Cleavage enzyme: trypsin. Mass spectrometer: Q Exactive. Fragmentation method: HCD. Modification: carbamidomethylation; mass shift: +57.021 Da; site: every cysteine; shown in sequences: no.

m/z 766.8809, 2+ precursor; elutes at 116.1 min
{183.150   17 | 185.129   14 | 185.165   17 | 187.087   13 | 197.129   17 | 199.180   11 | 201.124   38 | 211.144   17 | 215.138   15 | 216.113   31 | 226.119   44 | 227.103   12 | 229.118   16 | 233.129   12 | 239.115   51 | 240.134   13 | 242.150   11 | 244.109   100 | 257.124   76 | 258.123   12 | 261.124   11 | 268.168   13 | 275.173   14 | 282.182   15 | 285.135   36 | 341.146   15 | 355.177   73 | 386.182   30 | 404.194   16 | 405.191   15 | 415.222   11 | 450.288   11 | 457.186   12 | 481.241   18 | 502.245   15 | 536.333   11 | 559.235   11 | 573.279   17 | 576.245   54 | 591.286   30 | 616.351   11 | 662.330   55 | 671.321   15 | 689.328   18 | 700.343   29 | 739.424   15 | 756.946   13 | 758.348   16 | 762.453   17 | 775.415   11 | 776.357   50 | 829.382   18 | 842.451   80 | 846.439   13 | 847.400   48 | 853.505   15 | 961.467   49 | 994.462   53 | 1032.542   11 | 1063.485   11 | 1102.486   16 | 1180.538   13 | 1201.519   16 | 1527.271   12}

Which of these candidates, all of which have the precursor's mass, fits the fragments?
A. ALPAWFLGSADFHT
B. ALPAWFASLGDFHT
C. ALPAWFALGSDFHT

It is B, ALPAWFASLGDFHT. Per candidate, the matched b and y ions number 7 for A, 10 for B and 8 for C.

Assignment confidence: 99%
Ion assignments:
mz,ion
257.124,y2
404.194,y3
576.245,y5
689.328,y6
776.357,y7
847.400,y8
994.462,y9
1180.538,y10
185.129,b2
282.182,b3
239.115,y2-H2O
386.182,y3-H2O
671.321,y6-H2O
758.348,y7-H2O
829.382,y8-H2O
355.177,internal-PAW
405.191,internal-AWF
457.186,internal-GDFH
502.245,internal-PAWF